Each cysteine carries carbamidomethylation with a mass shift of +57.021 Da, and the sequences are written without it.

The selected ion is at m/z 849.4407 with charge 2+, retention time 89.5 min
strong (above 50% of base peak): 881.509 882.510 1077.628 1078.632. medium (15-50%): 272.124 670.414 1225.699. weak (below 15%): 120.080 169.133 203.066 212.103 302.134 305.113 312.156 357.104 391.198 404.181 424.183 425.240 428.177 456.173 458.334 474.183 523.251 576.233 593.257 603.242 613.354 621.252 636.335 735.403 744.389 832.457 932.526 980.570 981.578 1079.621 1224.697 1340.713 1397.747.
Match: SDVGDFPVPNPDVLVK [0.99]
PTMs: none | Molecular formula: C77H120N18O25 | Cleavages seen: 8 of 15 | Protein match: Violaxanthin de-epoxidase (KIW84_030223, A0A9D4XP18) | Residues: 200-215 | Observed mass: 1696.867 Da | Residues whose order the peaks leave open: S1-D2, G4-D5, P9-N10, P11-D12, V13-K16
Identified fragments:
- y8 M+1, 882.510
- y8, 881.509
- y10, 1077.628
- y6, 670.414
- int. DVG, 272.124
- b5, 474.183
- int. PNPDVL, 636.335
- Imm-F, 120.080
- b5-H2O, 456.173
- int. PNPDV, 523.251
- b6, 621.252
- y9 M+1, 981.578
- a6, 593.257
- y9, 980.570
- b6-H2O, 603.242
- b3, 302.134
- int. PDV, 312.156
- int. PNPD, 424.183
- y4, 458.334
- b2, 203.066
- y11, 1224.697
- int. PDVL, 425.240

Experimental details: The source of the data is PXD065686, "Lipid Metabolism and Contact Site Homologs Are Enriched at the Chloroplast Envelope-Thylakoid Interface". The material is from Lathyrus oleraceus. Conditions of this sample: material: chloroplast membrane fraction; extract: sucrose gradient membrane fraction, in-gel tryptic digest. Digested with trypsin. MS instrument: Orbitrap Eclipse.